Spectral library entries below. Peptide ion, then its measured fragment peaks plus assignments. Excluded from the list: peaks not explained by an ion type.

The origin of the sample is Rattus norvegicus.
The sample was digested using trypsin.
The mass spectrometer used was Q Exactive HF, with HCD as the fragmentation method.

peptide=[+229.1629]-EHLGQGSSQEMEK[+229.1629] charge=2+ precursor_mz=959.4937
    223.157 = 57 (int. HL-CO)
    230.171 = 944 (tag ion)
    251.151 = 92 (int. HL)
    331.219 = 187 (a1)
    359.213 = 714 (b1)
    376.276 = 759 (y1)
    468.279 = 169 (a2)
    496.273 = 999 (b2)
    505.319 = 301 (y2)
    581.361 = 171 (a3)
    609.357 = 988 (b3)
    636.360 = 378 (y3)
    666.382 = 274 (b4)
    765.403 = 235 (y4)
    780.388 = 404 (y12++)
    794.435 = 465 (b5)
    851.457 = 151 (b6)
    893.470 = 104 (y5)
    920.486 = 64 (b7-H2O)
    938.484 = 106 (b7)
    950.489 = 538 (precursor-H2O++)
    950.984 = 787 (precursor-NH3++)
    980.491 = 200 (y6)
    1067.525 = 162 (y7)
    1124.549 = 454 (y8)
    1153.585 = 86 (b9)
    1235.583 = 62 (y9-NH3)
    1252.610 = 142 (y9)
    1282.623 = 181 (b10)
    1309.628 = 929 (y10)
    1413.671 = 81 (b11)
    1422.708 = 324 (y11)
    1542.715 = 203 (b12)
    1559.781 = 215 (y12)
Chance of being right: 99%

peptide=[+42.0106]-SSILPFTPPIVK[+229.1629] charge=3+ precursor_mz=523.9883
    120.081 = 450 (imm F)
    199.073 = 120 (b2-H2O)
    230.170 = 489 (tag ion)
    302.172 = 152 (a3)
    312.157 = 351 (b3-H2O)
    330.165 = 339 (b3)
    343.248 = 301 (y4++)
    346.175 = 130 (int. PFT)
    376.276 = 999 (y1)
    391.771 = 729 (y5++)
    433.297 = 108 (y6-H2O++)
    475.345 = 498 (y2)
    588.431 = 159 (y3)
    685.483 = 463 (y4)
    782.540 = 290 (y5)
Chance of being right: 99%